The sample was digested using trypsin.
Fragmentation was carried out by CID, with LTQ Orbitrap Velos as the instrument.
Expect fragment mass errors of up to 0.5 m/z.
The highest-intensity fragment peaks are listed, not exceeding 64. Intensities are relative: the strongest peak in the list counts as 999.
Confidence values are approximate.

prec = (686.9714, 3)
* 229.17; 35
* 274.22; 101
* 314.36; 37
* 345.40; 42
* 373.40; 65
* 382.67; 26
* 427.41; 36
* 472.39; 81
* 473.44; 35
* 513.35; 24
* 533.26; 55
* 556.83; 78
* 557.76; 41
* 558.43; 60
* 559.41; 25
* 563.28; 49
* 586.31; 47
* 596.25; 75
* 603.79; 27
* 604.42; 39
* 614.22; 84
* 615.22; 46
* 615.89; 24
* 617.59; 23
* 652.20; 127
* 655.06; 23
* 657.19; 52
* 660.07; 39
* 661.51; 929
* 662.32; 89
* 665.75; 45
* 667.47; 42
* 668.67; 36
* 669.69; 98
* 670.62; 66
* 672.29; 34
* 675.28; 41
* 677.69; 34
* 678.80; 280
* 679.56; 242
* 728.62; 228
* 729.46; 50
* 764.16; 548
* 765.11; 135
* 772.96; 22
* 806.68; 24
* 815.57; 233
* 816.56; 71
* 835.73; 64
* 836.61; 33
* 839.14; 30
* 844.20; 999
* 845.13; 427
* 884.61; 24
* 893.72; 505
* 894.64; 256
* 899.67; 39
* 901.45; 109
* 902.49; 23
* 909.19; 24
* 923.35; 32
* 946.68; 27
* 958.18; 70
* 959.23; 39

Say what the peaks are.
- 844.20: y(14)^2
- 764.16: y(13)^2
- 893.72: y(15)^2
- 678.80: y(11)^2
- 728.62: y(12)^2
- 652.20: y(17)-H2O^3
- 274.22: b(3)
- 614.22: y(10)^2
- 556.83: y(9)^2
- 958.18: y(16)^2
- 373.40: b(4)
- 533.26: b(5)
- 586.31: b(6)-H2O
- 604.42: b(6)

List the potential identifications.
1. SGEVC[Carbamidomethyl]AVEDGYQGC[Carbamidomethyl]FPKR: 99%

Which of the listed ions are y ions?
y9, y10, y11, y12, y13, y14, y15 and y16.

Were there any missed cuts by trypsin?
Number missed: 1, directly after K17.